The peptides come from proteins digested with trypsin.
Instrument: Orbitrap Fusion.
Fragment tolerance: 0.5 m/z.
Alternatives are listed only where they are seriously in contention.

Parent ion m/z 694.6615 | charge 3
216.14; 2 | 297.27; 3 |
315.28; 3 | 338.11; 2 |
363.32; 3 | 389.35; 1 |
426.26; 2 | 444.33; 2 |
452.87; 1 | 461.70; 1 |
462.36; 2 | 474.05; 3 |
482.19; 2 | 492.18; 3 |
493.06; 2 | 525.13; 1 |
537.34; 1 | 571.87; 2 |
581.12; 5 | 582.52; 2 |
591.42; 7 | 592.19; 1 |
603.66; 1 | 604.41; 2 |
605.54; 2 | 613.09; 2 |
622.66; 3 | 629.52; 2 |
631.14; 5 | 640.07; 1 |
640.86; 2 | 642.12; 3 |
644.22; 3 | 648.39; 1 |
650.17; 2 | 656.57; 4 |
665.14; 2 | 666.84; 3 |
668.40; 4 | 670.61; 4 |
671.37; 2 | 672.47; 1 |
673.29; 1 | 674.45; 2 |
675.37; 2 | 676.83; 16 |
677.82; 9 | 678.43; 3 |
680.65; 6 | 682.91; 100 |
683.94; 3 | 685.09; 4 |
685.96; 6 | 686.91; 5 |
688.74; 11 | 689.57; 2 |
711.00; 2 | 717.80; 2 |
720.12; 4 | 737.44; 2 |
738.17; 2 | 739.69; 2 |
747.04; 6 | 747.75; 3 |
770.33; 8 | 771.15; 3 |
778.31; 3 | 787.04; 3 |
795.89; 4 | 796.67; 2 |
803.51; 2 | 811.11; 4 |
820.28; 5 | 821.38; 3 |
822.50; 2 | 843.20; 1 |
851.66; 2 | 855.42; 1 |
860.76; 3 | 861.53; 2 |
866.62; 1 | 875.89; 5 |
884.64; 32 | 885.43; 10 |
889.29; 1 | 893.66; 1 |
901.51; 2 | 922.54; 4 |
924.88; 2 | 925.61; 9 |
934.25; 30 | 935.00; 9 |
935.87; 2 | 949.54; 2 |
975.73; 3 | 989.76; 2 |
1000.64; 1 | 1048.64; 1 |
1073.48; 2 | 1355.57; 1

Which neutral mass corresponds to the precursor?
The m/z less the proton mass (1.00728), all multiplied by 3, is 2080.963 Da.

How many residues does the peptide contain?
19 residues long.

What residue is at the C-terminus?
The residue is lysine (K).

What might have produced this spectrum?
NTVEVTKEDGSTETVETDK
Assignment confidence: firm

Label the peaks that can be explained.
b2 216.14
b3 315.28
y3 363.32
b4 444.33
y4 492.18
b6 644.22
precursor-H2O^3 688.74
y13^2 720.12
y14^2 770.33
b15^2 795.89
y16^2 884.64
y8 922.54
y17^2 934.25